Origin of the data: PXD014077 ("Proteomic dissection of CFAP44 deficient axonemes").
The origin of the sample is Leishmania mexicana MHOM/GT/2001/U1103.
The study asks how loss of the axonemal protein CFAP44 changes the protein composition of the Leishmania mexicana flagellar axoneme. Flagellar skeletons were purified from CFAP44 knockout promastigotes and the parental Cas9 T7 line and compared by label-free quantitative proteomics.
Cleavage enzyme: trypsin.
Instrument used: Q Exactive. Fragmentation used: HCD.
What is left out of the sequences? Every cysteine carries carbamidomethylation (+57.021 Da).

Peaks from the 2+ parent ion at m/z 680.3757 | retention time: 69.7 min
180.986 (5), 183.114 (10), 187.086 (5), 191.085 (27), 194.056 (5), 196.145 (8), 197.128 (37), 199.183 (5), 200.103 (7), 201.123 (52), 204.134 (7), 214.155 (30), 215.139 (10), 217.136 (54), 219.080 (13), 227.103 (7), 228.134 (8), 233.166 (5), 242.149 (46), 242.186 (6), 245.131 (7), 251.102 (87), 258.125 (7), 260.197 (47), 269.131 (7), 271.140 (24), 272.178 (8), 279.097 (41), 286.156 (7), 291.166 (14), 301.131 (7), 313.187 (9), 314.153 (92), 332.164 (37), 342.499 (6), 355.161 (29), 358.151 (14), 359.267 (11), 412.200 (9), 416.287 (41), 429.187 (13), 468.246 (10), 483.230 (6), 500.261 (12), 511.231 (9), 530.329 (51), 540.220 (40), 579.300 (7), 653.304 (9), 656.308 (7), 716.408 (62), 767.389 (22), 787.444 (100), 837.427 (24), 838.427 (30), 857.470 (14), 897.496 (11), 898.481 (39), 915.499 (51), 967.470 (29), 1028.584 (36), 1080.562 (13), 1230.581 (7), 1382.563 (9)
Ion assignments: 260.20 y2 +LK | 359.27 y3 +V | 416.29 y4 +G | 530.33 y5 +N | 716.41 y6 +W | 787.44 y7 +A | 915.50 y8 +Q | 1028.58 y9 +L | 201.12 b2 +LS | 332.16 b3 +M | 242.19 y2-H2O | 898.48 y8-NH3 | 183.11 b2-H2O | 314.15 b3-H2O | 191.09 int SM-CO | 200.10 int QA | 214.16 int LQ-CO | 217.14 int ML-CO | 219.08 int SM | 242.15 int LQ | 245.13 int ML | 258.13 int AW | 271.14 int NGV | 301.13 int WN | 313.19 int LQA | 358.15 int WNG | 429.19 int AWNG
What it could be:
#1 LSMLQAWNGVLK | very strong, 99%
Mods: none; Monoisotopic mass: 1358.7380 Da; Mass error: -0.9 ppm; Matched intensity: 61%; Bonds covered: 9 of 11; Protein's organism: Leishmania mexicana; Neutral mass: 1358.737 Da